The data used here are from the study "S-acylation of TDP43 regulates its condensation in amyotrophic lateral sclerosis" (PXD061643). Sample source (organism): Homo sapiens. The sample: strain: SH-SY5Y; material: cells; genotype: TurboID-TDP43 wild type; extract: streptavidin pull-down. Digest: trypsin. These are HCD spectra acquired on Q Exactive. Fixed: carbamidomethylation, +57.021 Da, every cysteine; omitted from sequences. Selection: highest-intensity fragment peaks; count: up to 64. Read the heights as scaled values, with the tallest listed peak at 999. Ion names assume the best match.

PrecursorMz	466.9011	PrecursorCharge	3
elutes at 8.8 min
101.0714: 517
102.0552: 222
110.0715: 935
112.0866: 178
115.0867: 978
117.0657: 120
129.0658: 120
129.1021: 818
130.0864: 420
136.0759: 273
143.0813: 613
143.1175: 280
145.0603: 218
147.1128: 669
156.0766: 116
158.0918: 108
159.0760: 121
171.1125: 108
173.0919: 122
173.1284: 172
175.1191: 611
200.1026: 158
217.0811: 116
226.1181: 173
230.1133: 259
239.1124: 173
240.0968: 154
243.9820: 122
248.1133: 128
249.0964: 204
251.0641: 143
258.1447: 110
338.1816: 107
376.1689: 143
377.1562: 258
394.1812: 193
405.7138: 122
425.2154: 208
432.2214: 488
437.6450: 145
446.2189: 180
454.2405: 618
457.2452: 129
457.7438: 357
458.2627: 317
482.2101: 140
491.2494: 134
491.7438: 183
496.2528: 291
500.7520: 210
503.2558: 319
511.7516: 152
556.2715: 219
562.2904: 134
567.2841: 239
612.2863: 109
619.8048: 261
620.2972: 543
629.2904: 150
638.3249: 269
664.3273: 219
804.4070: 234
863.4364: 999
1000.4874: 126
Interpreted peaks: 175.1191: y1 +R, 338.1816: y2 +Y, 425.2154: y3 +S, 496.2528: y4 +A, 567.2841: y5 +A, 638.3249: y6 +A, 863.4364: y8 +PQ, 432.2214: y8++, 1000.4874: y9 +H, 500.7520: y9++, 664.3273: y12++ +AQQ, 143.0813: b2 +AA, 158.0918: y1-NH3, 491.7438: y9-H2O++, 556.2715: y10-NH3++, 619.8048: y11-H2O++, 620.2972: y11-NH3++, 115.0867: a2, 159.0760: internal-AS, 200.1026: internal-AQ, 226.1181: internal-PQ, 230.1133: internal-AAS, 394.1812: internal-QQH, 101.0714: imm Q, 110.0715: imm H, 112.0866: imm R-NH3, 136.0759: imm Y
Sequence: AAQQHPQAAASYR
Confidence in the match: secure
Competing matches: none
Chemical formula: C59H91N21O19; Precursor error: +1.0 ppm; Share of listed intensity explained: 54%; Cleavages seen: 10 of 12; Protein: RNA-binding protein 14 (RBM14, Q96PK6); Position in protein: 529-541; Observed mass: 1397.681 Da; Peptide ends: one end was not made by the enzyme; Residues the ladder does not order: P6-Q7